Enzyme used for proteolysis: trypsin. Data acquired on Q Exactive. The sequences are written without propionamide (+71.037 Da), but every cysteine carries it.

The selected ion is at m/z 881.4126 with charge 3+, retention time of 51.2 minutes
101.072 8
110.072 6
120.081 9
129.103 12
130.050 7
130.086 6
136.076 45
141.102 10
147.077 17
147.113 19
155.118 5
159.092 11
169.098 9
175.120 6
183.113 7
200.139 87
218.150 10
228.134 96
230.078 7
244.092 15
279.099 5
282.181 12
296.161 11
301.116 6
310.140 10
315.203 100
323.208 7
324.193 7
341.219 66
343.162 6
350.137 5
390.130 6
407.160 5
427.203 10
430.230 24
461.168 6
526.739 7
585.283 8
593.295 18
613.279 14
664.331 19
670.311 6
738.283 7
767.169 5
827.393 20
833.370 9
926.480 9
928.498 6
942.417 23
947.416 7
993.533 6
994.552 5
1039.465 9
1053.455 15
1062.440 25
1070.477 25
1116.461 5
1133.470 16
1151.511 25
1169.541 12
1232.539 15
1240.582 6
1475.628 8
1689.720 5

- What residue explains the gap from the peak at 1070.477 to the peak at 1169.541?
  The residue mass of valine (V) is 99.068, which matches the gap of 99.064.

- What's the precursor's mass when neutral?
  By the relation M = (m/z − 1.00728) × 3, M is 2641.216 Da.

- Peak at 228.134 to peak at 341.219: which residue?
  The residue matching the gap of 113.085 is leucine or isoleucine (L/I), residue mass 113.084.

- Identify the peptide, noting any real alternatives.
  NLIPPTMWGYNDAVQDYAYDPAK
Conf.: 0.99
Not ruled out: none

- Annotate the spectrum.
  101.072 Q immonium; 129.103 y1-H2O; 130.086 y1-NH3; 136.076 Y immonium; 141.102 internal-PA-CO; 147.113 y1; 159.092 W immonium; 169.098 internal-PA; 200.139 a2; 218.150 y2; 228.134 b2; 230.078 internal-ND; 244.092 internal-QD; 279.099 internal-DY; 296.161 internal-PPT; 301.116 internal-NDA; 315.203 y3; 323.208 b3-H2O; 324.193 b3-NH3; 341.219 b3; 343.162 internal-VQD; 350.137 internal-DYA; 427.203 internal-PPTM; 430.230 y4; 526.739 y9-H2O++; 585.283 y10++; 593.295 y5; 613.279 internal-PPTMW; 664.331 y6; 827.393 y7; 942.417 y8; 1053.455 y9-NH3; 1070.477 y9; 1151.511 y20++; 1169.541 y10; 1240.582 y11

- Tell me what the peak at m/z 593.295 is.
  What appears at m/z 593.295 is y5, namely the last 5 residues (YDPAK), charge 1+.

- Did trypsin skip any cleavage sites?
  There are none.